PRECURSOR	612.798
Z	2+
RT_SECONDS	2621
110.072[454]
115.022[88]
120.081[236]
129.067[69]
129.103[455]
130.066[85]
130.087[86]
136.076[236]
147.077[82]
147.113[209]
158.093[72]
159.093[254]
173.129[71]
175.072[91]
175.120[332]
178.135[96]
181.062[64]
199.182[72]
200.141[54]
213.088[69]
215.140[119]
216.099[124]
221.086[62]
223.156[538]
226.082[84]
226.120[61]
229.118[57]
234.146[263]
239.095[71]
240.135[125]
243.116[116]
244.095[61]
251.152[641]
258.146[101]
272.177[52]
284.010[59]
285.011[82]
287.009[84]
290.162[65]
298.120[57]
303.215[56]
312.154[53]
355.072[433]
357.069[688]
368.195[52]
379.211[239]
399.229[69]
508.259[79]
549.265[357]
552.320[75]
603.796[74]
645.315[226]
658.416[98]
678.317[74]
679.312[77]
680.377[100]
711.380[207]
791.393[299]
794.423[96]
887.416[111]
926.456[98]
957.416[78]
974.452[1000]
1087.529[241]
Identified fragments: 175.120: y1 +R; 379.211: y3 +FG; 508.259: y4 +E; 645.315: y5 +H; 887.416: y7 +NQ; 974.452: y8 +S; 1087.529: y9 +L; 251.152: b2 +HL; 158.093: y1-NH3; 957.416: y8-NH3; 223.156: a2; 603.796: precursor-H2O 2+; 110.072: immonium H; 120.081: immonium F
Possible peptides: {"HLSNQHEFGR": "99%"}
Modified residues: none
Chemical formula: C52H77N19O16
Intensity explained: 40%
Cleavages seen: 7 of 9
Source protein: Multifunctional procollagen lysine hydroxylase and glycosyltransferase LH3 (PLOD3, O60568)
Residues: 505-514
Observed mass: 1223.581 Da

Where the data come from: The sample analysed here came from Homo sapiens. Which fragmentation method? HCD.